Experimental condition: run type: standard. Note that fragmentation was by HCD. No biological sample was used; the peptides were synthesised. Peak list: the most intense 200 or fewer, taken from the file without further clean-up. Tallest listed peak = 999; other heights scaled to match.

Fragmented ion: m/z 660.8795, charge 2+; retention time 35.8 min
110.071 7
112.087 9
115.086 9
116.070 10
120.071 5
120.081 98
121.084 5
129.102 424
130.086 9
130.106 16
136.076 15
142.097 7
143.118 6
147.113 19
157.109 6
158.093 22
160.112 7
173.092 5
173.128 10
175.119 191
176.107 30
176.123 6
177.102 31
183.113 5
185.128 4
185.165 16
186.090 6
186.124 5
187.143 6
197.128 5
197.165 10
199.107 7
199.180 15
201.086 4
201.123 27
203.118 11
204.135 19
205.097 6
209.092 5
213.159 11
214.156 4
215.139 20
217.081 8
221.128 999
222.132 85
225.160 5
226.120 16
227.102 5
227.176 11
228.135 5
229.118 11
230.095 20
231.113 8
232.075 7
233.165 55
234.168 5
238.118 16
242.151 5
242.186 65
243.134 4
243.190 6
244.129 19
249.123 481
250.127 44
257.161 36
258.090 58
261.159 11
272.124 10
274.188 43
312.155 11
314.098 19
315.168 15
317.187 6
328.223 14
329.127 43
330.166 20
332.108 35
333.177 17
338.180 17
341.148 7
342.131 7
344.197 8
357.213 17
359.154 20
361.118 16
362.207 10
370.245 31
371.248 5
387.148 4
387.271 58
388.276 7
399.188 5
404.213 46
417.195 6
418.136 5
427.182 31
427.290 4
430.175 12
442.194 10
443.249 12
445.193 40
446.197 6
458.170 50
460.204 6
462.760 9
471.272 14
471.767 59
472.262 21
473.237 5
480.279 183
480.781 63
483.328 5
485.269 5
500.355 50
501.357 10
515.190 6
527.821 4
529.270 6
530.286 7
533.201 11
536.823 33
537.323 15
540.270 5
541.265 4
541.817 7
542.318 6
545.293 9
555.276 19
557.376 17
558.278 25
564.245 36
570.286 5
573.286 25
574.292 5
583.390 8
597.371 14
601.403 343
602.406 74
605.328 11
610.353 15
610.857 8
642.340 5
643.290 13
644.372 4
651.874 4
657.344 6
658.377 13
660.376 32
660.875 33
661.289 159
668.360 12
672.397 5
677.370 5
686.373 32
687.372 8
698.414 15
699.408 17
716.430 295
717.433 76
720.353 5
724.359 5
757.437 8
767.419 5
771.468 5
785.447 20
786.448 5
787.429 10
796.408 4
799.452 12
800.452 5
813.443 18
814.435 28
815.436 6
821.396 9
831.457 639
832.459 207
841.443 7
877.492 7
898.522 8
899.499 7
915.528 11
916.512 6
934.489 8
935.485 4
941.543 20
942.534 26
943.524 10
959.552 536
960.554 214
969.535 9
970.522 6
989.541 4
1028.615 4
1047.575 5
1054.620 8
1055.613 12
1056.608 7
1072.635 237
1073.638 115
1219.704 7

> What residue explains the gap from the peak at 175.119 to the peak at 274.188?
The difference is 99.069, which corresponds to valine (V), residue mass 99.068.

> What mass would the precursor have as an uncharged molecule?
1319.744 Da. Working: subtract the proton mass 1.00728 from the m/z, then multiply by 2.

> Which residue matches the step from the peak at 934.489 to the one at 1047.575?
That is a gap of 113.086, so it matches leucine or isoleucine (L/I) (residue mass 113.084).

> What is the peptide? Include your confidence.
TFIKDDTLLVR
Estimated probability: 0.99

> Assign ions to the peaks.
a2+ 221.128; y7+ 831.457; y8+ 959.552; b2+ 249.123; y5+ 601.403; y6+ 716.430; y9+ 1072.635; y8+ isotope 960.554; y7+ isotope 832.459; y1+ 175.119; y8++ 480.279; y9+ isotope 1073.638; immonium F 120.081; a2+ isotope 222.132; y6+ isotope 717.433; y5+ isotope 602.406; int IK 242.186; y8++ isotope 480.781; y8-NH3++ 471.767; y3+ 387.271; int FI-CO 233.165; y4+ 500.355; b2+ isotope 250.127; y2+ 274.188; int DDTL 445.193; y2-NH3+ 257.161; int DDT 332.108; prec++ 660.875; y9++ 536.823; y3-NH3+ 370.245; y7-NH3+ 814.435; y8-NH3+ 942.534; y1-NH3+ 158.093; int DTL 330.166; y8-H2O+ 941.543; int TL 215.139; int KDD 359.154; int KD 244.129; int DDT-H2O 314.098; y7-H2O+ 813.443; y6-NH3+ 699.408; int IKD 357.213; int LV-CO 185.165; int LL-CO 199.180; y10++ 610.353; y9++ isotope 537.323; y6-H2O+ 698.414; int TLL 328.223; y8-H2O++ 471.272; int DTLL 443.249; y9-NH3+ 1055.613; int LL 227.176; int LV 213.159; int FI 261.159; b5+ 605.328; int DTL-H2O 312.155; b3+ 362.207; y4+ isotope 501.357; immonium R-NH3 112.087; b7+ 821.396; b3-H2O+ 344.197; y9-H2O+ 1054.620; y10++ isotope 610.857; int DT 217.081; b8+ 934.489; b2-H2O+ 231.113; y5-H2O+ 583.390; y9-NH3+ isotope 1056.608; y3+ isotope 388.276; y10+ 1219.704; y7-NH3+ isotope 815.436; y1-H2O+ 157.109; int KDDT 460.204; int IK isotope 243.190; int DDTL isotope 446.197; int TL-CO 187.143; y1+ isotope 176.123; b6+ 720.353; immonium F isotope 121.084; int TL-H2O 197.128; y3-NH3+ isotope 371.248; y4-NH3+ 483.328; int FI-CO isotope 234.168; b9+ 1047.575; prec-H2O++ 651.874; b8+ isotope 935.485; int TLLV 427.290; y9-H2O++ 527.821